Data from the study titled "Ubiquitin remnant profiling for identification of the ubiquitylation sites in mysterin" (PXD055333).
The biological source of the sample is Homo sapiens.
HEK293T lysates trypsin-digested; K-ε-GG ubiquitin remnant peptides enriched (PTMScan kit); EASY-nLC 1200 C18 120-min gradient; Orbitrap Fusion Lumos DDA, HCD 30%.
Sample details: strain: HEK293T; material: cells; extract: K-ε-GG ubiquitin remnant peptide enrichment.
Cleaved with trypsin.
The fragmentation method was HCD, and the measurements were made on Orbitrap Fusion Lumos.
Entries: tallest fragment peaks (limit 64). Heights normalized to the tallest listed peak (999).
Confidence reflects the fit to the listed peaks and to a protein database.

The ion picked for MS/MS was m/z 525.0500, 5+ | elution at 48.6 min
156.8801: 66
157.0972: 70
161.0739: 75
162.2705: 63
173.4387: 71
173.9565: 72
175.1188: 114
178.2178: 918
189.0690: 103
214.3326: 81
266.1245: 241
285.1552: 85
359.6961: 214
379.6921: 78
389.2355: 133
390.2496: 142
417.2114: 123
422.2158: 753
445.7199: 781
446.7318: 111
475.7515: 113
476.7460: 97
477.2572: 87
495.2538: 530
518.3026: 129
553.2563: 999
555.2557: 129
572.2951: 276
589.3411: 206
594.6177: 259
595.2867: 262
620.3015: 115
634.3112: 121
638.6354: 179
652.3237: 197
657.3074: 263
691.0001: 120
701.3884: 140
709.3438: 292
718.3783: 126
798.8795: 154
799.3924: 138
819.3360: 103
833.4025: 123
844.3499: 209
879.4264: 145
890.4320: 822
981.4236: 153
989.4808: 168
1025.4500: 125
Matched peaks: 175.1188 -> y1 +R; 390.2496 -> y3 +SK; 518.3026 -> y4 +Q; 173.4387 -> y4+++; 589.3411 -> y5 +A; 718.3783 -> y6 +E; 359.6961 -> y6++; 833.4025 -> y7 +D; 417.2114 -> y7++; 890.4320 -> y8 +G; 445.7199 -> y8++; 495.2538 -> y9++ +V; 620.3015 -> y11++ +SY; 798.8795 -> y13++ +K(gg)D; 594.6177 -> y15+++ +GQ; 657.3074 -> y17+++ +GM; 266.1245 -> b2 +HQ; 422.2158 -> b4 +GV; 553.2563 -> b5 +M; 652.3237 -> b6 +V; 709.3438 -> b7 +G; 1025.4500 -> b10 +MGQ; 634.3112 -> b11++ +K(gg); 157.0972 -> int(GV); 161.0739 -> int(GM-CO); 189.0690 -> int(GM); 285.1552 -> int(QGV)
Candidates: {"HQGVMVGMGQK(gg)DSYVGDEAQSKR": 0.99}
Modified residues: a diglycine remnant of ubiquitin on K11; Theoretical neutral mass: 2620.2122 Da; Precursor error: +0.5 ppm; Share of listed intensity explained: 65%; Precursor neutral mass: 2620.214 Da; Order not fixed by the main ion series: H1-Q2, G3-V4, G9-Q10, S13-Y14, S21-K22